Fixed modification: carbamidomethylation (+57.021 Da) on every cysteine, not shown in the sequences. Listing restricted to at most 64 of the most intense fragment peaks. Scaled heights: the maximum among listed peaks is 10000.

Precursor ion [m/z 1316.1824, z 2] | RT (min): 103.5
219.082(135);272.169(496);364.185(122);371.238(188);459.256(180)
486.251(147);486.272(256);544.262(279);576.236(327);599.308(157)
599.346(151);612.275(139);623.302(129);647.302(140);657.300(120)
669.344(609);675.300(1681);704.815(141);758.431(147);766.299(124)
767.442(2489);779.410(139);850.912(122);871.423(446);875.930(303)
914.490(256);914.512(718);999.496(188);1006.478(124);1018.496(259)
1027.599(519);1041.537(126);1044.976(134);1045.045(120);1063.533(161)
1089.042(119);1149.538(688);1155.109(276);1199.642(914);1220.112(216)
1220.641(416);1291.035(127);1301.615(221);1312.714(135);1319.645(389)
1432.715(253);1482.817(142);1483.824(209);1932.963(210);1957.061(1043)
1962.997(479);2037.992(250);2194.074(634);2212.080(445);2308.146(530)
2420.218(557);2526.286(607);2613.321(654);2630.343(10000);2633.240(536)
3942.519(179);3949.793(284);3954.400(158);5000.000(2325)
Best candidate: IVTDDMPVFMGLIGDLFPALDVPR
Match probability: 0.99
Modified residues: none
Formula: C121H191N27O34S2
Theoretical neutral mass: 2630.3488 Da
Mass error: +0.5 ppm
Bonds covered: 14 of 23
Precursor neutral mass: 2630.350 Da
Residues the ladder does not order: I1-D5, P7-V8, G11-L12, G14-D15, P18-A19, P23-R24
Peak identities: 272.169 y2 | 371.238 y3 | 486.272 y4 | 544.262 b5 | 599.346 y5 | 657.300 b6-H2O | 675.300 b6 | 767.442 y7 | 871.423 b8 | 914.512 y8 | 1018.496 b9 | 1027.599 y9 | 1149.538 b10 | 1199.642 y11 | 1301.615 b12-H2O | 1312.714 y12 | 1319.645 b12 | 1432.715 b13 | 1482.817 y14 | 1483.824 y14 13C | 1957.061 y18

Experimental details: The biological material was derived from Adineta vaga. Digest: trypsin. MS instrument: timsTOF Pro.